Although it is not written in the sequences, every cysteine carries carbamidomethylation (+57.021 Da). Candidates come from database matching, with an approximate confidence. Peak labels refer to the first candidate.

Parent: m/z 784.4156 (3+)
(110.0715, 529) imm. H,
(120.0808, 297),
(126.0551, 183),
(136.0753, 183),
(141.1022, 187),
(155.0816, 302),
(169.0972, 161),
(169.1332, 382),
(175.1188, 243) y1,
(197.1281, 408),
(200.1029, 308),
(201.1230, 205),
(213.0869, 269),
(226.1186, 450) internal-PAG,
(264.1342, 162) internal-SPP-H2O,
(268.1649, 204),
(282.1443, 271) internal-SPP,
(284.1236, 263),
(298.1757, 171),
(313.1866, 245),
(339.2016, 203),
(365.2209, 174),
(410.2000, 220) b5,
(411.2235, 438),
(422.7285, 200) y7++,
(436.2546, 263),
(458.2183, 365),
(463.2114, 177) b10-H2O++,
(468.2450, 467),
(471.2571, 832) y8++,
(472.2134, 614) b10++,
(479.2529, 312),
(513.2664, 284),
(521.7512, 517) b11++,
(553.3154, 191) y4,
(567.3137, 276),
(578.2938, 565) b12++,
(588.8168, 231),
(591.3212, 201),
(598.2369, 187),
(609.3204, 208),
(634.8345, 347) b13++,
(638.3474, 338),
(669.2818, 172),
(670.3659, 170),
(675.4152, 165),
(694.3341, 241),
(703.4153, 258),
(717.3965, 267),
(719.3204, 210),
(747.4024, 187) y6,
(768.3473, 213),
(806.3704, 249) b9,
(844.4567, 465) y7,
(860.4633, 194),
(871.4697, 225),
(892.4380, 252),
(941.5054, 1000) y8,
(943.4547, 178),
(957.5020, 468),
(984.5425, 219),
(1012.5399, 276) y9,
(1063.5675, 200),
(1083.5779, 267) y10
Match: PPAGSPPDSHVLLAAPPGHQLHR (99%)
Modifications: none; Theoretical neutral mass: 2350.2294 Da; Precursor error: -1.9 ppm; Species: Homo sapiens; Observed mass: 2350.225 Da; Order not fixed by the main ion series: P1-S5, P6-S9, G18-H19, Q20-H22

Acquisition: Species sampled: Homo sapiens. Peptide fragmentation: HCD.